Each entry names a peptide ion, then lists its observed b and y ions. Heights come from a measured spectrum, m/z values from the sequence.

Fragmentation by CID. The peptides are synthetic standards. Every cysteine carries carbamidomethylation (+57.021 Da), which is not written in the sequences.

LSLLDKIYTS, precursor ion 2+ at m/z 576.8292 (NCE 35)
201.123 12 b2
207.098 31 y2
314.207 19 b3
370.161 12 y3
392.252 12 b7^2
427.292 25 b4
476.771 25 y8^2
520.287 6 y9^2
524.308 56 b9^2
542.318 19 b5
611.340 19 y5
670.413 12 b6
726.367 94 y6
783.497 38 b7
839.451 56 y7
946.561 100 b8
952.535 44 y8
1039.567 6 y9
1047.609 19 b9

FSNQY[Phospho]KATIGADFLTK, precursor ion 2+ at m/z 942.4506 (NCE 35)
361.245 7 y3
432.745 1 y8^2
477.209 7 b4
483.269 2 y9^2
508.313 34 y4
510.713 7 b8^2
567.255 8 b9^2
595.766 2 b10^2
623.340 15 y5
631.284 2 b11^2
688.798 4 b12^2
694.377 10 y6
704.350 5 y12^2
720.239 15 b5
751.398 100 y7
762.332 7 b13^2
768.379 7 y13^2
818.874 6 b14^2
825.400 30 y14^2
848.334 14 b6
864.483 28 y8
868.916 10 y15^2
919.371 38 b7
965.530 30 y9
1020.419 14 b8
1036.567 33 y10
1133.503 44 b9
1164.662 21 y11
1190.524 4 b10
1261.561 10 b11
1376.588 33 b12
1407.692 10 y12
1523.657 7 b13
1535.750 1 y13
1636.741 8 b14
1737.788 2 b15

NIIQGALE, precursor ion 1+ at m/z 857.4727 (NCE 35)
341.218 7 b3
469.277 19 b4
517.262 31 y5
526.298 5 b5
597.336 59 b6
630.346 23 y6
710.420 100 b7

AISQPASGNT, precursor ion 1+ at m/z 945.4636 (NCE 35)
378.162 1 y4
546.252 100 y6
568.309 5 b6
655.341 8 b7
674.310 11 y7
712.362 7 b8
761.342 14 y8
826.405 19 b9

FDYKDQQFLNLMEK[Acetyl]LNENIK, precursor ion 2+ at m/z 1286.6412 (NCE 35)
374.240 2 y3
503.282 3 y4
554.261 2 b4
617.325 8 y5
669.288 9 b5
730.409 8 y6
797.346 3 b6
900.515 18 y7
925.405 5 b7
978.482 1 b15^2
1010.014 2 y16^2
1029.557 16 y8
1072.473 7 b8
1074.062 6 y17^2
1100.025 2 b17^2
1155.594 100 y18^2
1157.046 16 b18^2
1160.598 27 y9
1185.557 14 b9
1213.107 2 y19^2
1213.589 10 b19^2
1273.682 10 y10
1299.600 2 b10
1387.725 31 y11
1412.684 9 b11
1500.809 15 y12
1543.725 7 b12
1647.877 15 y13
1672.768 8 b13
1775.936 5 y14
1842.873 6 b14
1903.995 8 y15
1955.957 6 b15

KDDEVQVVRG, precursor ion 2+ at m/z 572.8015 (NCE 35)
232.140 10 y2
244.129 11 b2
279.672 3 y5^2
329.206 3 y6^2
331.209 16 y3
358.167 1 b6^2
359.156 16 b3
407.701 1 b7^2
430.277 26 y4
451.241 3 y8^2
457.235 3 b8^2
488.199 11 b4
535.285 69 b9^2
558.336 70 y5
587.267 8 b5
657.404 75 y6
715.326 12 b6
786.447 41 y7
814.394 11 b7
901.474 49 y8
913.463 11 b8
1016.501 100 y9

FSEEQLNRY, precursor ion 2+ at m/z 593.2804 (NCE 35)
182.081 7 y1
235.108 17 b2
338.182 38 y2
347.188 3 y5^2
364.150 6 b3
411.709 10 y6^2
452.225 94 y3
476.230 13 y7^2
493.193 45 b4
502.743 100 b8^2
519.746 6 y8^2
565.309 70 y4
621.251 22 b5
693.368 51 y5
734.336 29 b6
822.410 36 y6
848.378 12 b7
951.453 33 y7
1004.480 10 b8
1038.485 10 y8